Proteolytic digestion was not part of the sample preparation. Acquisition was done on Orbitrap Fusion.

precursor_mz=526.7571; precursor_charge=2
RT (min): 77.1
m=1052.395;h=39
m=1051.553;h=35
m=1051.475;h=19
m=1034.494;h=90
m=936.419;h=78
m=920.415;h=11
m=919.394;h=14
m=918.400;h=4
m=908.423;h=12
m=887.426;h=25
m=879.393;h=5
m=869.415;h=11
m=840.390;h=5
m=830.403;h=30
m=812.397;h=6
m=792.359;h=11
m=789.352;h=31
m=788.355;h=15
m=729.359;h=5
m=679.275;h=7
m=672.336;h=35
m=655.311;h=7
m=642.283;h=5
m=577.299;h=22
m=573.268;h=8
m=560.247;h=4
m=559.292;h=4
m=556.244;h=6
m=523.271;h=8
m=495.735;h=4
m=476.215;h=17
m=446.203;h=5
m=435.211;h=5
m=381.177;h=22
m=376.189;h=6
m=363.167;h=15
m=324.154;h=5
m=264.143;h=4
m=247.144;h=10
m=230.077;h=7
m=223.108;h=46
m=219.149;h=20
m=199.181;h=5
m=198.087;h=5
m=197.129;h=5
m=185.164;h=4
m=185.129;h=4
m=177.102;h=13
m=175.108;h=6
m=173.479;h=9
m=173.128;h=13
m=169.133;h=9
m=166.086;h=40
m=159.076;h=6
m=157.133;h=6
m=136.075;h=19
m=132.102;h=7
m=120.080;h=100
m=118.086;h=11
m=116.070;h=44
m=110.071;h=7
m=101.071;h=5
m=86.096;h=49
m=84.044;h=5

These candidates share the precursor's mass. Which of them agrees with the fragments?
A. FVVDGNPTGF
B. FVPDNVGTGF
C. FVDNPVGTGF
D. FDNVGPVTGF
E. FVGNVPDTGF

Option C: FVDNPVGTGF.

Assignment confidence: 99%
What each peak is:
  120.080 imm F
  159.076 GT internal
  166.086 y1
  169.133 PV-CO internal
  197.129 PV internal
  219.149 a2
  223.108 y2
  230.077 DN internal
  247.144 b2
  324.154 y3
  363.167 y4-H2O
  381.177 y4
  476.215 b4
  556.244 b5-NH3
  559.292 y6-H2O
  573.268 b5
  577.299 y6
  655.311 b6-NH3
  672.336 b6
  729.359 b7
  788.355 y8-H2O
  812.397 b8-H2O
  830.403 b8
  869.415 b9-H2O
  887.426 b9